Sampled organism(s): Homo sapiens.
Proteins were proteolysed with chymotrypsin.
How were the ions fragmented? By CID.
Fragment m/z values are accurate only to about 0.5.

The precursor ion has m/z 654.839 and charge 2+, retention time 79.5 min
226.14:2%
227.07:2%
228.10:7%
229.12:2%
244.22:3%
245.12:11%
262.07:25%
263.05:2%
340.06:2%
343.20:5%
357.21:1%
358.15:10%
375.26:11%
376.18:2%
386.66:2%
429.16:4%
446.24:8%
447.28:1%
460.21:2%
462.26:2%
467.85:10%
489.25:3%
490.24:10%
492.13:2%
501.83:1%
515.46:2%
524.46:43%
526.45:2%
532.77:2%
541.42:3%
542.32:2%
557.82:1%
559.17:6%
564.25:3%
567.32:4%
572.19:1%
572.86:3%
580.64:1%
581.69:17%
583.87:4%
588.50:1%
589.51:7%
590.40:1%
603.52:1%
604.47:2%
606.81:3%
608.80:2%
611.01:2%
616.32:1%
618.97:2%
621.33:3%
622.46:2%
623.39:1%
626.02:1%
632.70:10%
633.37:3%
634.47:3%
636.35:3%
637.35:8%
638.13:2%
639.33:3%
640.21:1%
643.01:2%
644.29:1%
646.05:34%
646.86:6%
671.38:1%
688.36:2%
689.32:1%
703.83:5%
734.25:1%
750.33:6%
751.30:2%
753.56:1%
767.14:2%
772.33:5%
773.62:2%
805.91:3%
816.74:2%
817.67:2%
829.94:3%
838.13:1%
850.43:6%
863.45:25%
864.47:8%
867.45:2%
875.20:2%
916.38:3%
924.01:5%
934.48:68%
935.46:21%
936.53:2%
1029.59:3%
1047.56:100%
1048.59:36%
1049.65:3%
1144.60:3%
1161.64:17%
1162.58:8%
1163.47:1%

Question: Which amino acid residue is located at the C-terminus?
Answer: Glutamate [E].

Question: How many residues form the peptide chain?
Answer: It has 12 residues.

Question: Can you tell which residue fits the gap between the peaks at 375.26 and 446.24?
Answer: The interval measures 70.98 and matches alanine (A), residue mass 71.04.

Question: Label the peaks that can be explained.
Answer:
y2: 262.07
y3: 375.26
y4: 446.24
y5: 559.17
y6: 688.36
b6: 621.33
b7: 750.33
b8: 863.45
b9: 934.48
b10: 1047.56
b11: 1161.64
y2-NH3: 245.12
y3-NH3: 358.15
y4-NH3: 429.16
b9-H2O: 916.38
b10-H2O: 1029.59
b11-NH3: 1144.60
precursor-H2O++: 646.05
y3 M+1: 376.18
y4 M+1: 447.28
b6 M+1: 622.46
y6 M+1: 689.32
b7 M+1: 751.30
b8 M+1: 864.47
b9 M+1: 935.46
b10 M+1: 1048.59
b11 M+1: 1162.58

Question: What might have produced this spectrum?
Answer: LPPPSEELALNE
ID confidence: secure

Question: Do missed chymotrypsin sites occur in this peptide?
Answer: Number missed: 2, directly after L8 and L10.

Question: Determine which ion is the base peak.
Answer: The peak at m/z 1047.56 is the ion b10, which here means the first 10 residues (LPPPSEELAL), charge 1+.